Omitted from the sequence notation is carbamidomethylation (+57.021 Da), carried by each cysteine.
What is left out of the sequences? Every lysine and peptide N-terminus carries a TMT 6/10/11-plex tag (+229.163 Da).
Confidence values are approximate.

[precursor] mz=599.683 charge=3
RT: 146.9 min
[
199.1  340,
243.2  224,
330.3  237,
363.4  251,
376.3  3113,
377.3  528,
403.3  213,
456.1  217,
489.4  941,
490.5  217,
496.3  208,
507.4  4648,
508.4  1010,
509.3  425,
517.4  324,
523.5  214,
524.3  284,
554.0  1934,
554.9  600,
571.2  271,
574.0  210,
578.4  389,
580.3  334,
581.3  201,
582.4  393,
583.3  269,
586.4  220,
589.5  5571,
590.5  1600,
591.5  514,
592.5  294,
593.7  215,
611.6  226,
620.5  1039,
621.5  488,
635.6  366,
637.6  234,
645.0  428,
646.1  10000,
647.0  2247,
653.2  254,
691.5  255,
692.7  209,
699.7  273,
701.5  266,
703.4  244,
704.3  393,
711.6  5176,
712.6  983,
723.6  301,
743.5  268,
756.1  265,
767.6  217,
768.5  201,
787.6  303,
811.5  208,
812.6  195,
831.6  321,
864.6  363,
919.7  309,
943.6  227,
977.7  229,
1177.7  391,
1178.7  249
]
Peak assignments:
376.3: y_1 +K
507.4: y_2 +M
620.5: y_3 +I
691.5: y_4 +A
701.5: b_4
864.6: b_5 +Y
977.7: b_6 +L
554.0: b_7^2 +E
1177.7: b_8 +A
589.5: b_8^2
646.1: b_9^2 +I
711.6: b_10^2 +M
489.4: b_6^2 or y_2-H2O
377.3: y_1+i
508.4: y_2+i
621.5: y_3+i
1178.7: b_8+i
Best candidate: IWTAYLEAIMK
Est. probability: 0.99
PTMs: only the fixed ones; Chemical formula: C80[13C]8H139N15[15N]2O20S; Calculated monoisotopic mass: 1796.0312 Da; Intensity explained: 68%; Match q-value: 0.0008; From protein: WASH complex subunit 5 (WASHC5, Q12768); Position in protein: 940-950; Species: Homo sapiens; Residues the ladder does not order: I1-A4

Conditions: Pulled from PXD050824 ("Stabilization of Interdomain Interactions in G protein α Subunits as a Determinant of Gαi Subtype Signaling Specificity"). Sample: Homo sapiens. Proximity-labeling proteomics compared the interaction partners of the closely related G protein subunits Gαi1 and Gαi2 to explain why Gαi1 engages targets such as PDZ-RhoGEF more strongly. Labeled proteins were digested on bead, multiplexed with TMT 11-plex and fractionated, so each run mixes all conditions. Protease for the digest: trypsin. The measurements used Orbitrap Fusion as the mass spectrometer and CID for fragmentation. Low-resolution MS/MS; allow 0.5 m/z on fragment masses.